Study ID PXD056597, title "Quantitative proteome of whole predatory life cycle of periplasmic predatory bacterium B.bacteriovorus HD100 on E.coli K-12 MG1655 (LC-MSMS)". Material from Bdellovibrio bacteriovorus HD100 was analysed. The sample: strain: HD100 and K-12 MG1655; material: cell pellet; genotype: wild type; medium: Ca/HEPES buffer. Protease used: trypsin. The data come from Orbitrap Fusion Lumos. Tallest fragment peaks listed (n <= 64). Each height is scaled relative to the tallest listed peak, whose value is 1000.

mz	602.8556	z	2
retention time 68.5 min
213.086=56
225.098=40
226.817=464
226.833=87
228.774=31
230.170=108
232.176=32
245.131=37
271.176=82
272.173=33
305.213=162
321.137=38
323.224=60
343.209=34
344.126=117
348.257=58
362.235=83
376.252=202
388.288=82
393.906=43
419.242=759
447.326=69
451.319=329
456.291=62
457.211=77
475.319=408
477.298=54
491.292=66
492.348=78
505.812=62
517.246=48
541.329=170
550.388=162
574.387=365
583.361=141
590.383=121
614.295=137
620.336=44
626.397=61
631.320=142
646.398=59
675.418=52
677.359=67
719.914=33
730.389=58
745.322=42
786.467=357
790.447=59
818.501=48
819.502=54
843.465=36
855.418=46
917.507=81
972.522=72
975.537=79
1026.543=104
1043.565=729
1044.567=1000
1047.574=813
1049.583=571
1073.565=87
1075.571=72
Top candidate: [+304.2071]-GIVPDMIR
Match confidence: 99%
Other candidates: -
Modifications: a TMTpro tag on the N-terminus | Formula: C47[13C]7H94N12[15N]2O14S | Calculated monoisotopic mass: 1203.6970 Da | Mass error: -0.3 ppm | Bond coverage: 5 of 7 | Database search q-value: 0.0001 | Protein match: histidine kinase (Bd0584, Q6MQ95) | Position in protein: 402-409 | Organism: Bdellovibrio bacteriovorus | Residues the ladder does not order: P4-D5, I7-R8
Matched peaks:
213.086=56 = none
225.098=40 = none
226.817=464 = none
226.833=87 = none
228.774=31 = none
230.170=108 = none
232.176=32 = none
245.131=37 = none
271.176=82 = y2-17
272.173=33 = none
305.213=162 = cleaved tag
321.137=38 = none
323.224=60 = none
343.209=34 = none
344.126=117 = internal-PDM
348.257=58 = none
362.235=83 = b1
376.252=202 = none
388.288=82 = none
393.906=43 = none
419.242=759 = y3
447.326=69 = a2
451.319=329 = none
456.291=62 = none
457.211=77 = internal-PDMI
475.319=408 = b2
477.298=54 = none
491.292=66 = none
492.348=78 = none
505.812=62 = none
517.246=48 = y4-17
541.329=170 = none
550.388=162 = none
574.387=365 = b3
583.361=141 = none
590.383=121 = none
614.295=137 = y5-17
620.336=44 = none
626.397=61 = none
631.320=142 = y5
646.398=59 = none
675.418=52 = none
677.359=67 = none
719.914=33 = none
730.389=58 = y6
745.322=42 = none
786.467=357 = b5
790.447=59 = none
818.501=48 = none
819.502=54 = none
843.465=36 = none
855.418=46 = none
917.507=81 = b6
972.522=72 = none
975.537=79 = none
1026.543=104 = none
1043.565=729 = none
1044.567=1000 = none
1047.574=813 = none
1049.583=571 = none
1073.565=87 = none
1075.571=72 = none